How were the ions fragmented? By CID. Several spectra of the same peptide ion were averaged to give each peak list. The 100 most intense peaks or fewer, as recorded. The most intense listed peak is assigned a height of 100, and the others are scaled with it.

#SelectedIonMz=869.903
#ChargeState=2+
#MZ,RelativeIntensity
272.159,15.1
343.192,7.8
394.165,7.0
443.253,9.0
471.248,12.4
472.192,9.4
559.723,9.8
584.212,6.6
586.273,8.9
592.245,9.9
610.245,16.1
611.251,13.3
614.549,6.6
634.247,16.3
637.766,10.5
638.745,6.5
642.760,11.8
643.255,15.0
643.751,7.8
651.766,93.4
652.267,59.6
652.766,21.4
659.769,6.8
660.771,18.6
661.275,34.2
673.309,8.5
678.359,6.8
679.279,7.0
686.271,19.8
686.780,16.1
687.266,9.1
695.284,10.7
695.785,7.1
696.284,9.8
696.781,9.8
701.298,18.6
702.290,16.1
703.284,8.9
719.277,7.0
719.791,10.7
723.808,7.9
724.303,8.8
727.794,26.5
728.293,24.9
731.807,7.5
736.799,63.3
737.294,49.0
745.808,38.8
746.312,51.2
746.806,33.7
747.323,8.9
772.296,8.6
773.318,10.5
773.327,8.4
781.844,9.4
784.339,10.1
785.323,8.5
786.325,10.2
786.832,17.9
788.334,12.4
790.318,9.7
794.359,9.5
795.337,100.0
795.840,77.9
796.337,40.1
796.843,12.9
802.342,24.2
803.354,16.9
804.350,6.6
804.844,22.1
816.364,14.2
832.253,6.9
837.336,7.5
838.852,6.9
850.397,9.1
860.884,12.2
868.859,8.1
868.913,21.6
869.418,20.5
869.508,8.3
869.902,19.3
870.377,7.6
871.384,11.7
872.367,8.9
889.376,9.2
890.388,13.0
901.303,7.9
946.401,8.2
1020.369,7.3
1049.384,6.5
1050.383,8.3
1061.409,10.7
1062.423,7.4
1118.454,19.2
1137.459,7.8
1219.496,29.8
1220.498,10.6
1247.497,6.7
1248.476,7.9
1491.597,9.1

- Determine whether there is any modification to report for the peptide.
  No, none.

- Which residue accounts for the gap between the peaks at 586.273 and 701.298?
  Observed 115.025, residue mass 115.027, matched to aspartate (D).

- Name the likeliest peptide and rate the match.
  TAVAQDDTSGDGTTSTVL (near certain, 99%)

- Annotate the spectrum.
  1219.496 b13, 802.342 b8, 1118.454 b12, 701.298 b7, 803.354 b8 isotope, 702.290 b7 isotope, 272.159 b3, 471.248 b5, 860.884 p-H2O^2+, 1061.409 b11, 1220.498 b13 isotope, 784.339 b8-H2O, 889.376 b9, 850.397 y9, 1491.597 b16-NH3, 443.253 a5, 872.367 b9-NH3, 586.273 b6, 703.284 b7 2nd isotope, 673.309 a7, 785.323 b8-NH3, 946.401 b10, 343.192 b4, 1062.423 b11 isotope, 678.359 y7, 804.350 b8 2nd isotope

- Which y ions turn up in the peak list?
  y7 and y9.

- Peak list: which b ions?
  b3, b4, b5, b6, b7, b8, b9, b10, b11, b12 and b13.